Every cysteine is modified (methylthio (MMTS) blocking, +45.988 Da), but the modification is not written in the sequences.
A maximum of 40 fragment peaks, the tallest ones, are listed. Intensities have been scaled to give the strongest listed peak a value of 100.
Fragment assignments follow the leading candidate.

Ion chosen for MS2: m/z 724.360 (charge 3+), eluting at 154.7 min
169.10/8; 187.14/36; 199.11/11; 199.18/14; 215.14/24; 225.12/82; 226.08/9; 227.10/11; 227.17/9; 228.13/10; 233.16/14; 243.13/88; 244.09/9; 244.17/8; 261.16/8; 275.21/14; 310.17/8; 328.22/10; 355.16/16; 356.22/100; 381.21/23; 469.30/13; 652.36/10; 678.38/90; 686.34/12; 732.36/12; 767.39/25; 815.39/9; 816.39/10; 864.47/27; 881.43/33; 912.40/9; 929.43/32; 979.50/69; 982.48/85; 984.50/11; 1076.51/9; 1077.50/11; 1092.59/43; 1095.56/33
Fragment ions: 275.21 = y_2 +KK; 652.36 = y_5 +TFE; 767.39 = y_6 +D; 881.43 = y_7 +N; 982.48 = y_8 +T; 1095.56 = y_9 +L; 169.10 = b_2 +AP; 686.34 = b_6; 815.39 = b_7 +E; 929.43 = b_8 +N; 1076.51 = b_9 +F; 912.40 = b_8-NH3; 1077.50 = b_9 iso1
Interpretation: APEQFIENFLTNDTFEKK [firm]
Molecular formula: C99H147N23O32 | Bond coverage: 10 of 17 | Organism: Saccharomyces cerevisiae

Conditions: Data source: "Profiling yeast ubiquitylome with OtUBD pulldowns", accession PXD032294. The sample under study is from Saccharomyces cerevisiae. Recorded for this sample: material: whole cell lysate, affinity pulldown eluate; medium: YPD; time: mid-exponential phase. The digestion used trypsin. The mass spectrometer used for acquisition was Q Exactive.